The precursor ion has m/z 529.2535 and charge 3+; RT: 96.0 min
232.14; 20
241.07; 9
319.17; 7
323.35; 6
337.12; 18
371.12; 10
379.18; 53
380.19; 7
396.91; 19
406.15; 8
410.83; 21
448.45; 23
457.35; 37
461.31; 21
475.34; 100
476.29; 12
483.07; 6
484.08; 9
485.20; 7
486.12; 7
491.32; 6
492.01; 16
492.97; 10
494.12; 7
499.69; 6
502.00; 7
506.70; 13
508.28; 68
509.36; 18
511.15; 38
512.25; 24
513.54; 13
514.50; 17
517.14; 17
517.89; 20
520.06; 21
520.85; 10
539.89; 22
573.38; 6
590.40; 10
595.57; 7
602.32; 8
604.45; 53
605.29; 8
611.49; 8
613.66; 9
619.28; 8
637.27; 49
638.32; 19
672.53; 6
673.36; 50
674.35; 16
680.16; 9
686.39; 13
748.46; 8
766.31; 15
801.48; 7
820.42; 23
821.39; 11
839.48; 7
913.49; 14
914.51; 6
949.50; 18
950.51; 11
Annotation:
m/z 232.14: y2
m/z 319.17: y5 2+
m/z 337.12: b5 2+
m/z 379.18: y3
m/z 380.19: y3 13C
m/z 410.83: b6 2+
m/z 457.35: y7 2+
m/z 461.31: a3
m/z 475.34: b7 2+
m/z 491.32: y4-NH3
m/z 508.28: y4
m/z 509.36: y4 13C
m/z 539.89: b8 2+
m/z 602.32: b4
m/z 604.45: b9 2+
m/z 619.28: y5-H2O
m/z 637.27: y5
m/z 638.32: y5 13C
m/z 673.36: b5
m/z 674.35: b5 13C
m/z 766.31: y6
m/z 820.42: b6
m/z 821.39: b6 13C
m/z 913.49: y7
m/z 914.51: y7 13C
m/z 949.50: b7
m/z 950.51: b7 13C
Possible identities:
  FFH[Carbamidomethyl]LAFEEEFGR, tentative, 50%
  [Carbamidomethyl]-FFHLAFEEEFGR, speculative, 25%
These differ only in where the modification sits.
Neutral mass: 1584.739 Da

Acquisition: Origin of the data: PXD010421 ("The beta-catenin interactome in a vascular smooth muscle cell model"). The sample under study is from Rattus norvegicus. Experimental condition: strain: A10 (ATCC CRL-1476); material: aortic vascular smooth muscle cells; medium: high glucose DMEM with 10% fetal bovine serum; treatment: anti-beta-catenin antibody pull-down; extract: immunoprecipitate eluate. Cleavage enzyme: trypsin. Tandem mass spectra were obtained on LTQ Orbitrap Elite by means of CID fragmentation. The fragment scans are low resolution (about ±0.5 m/z).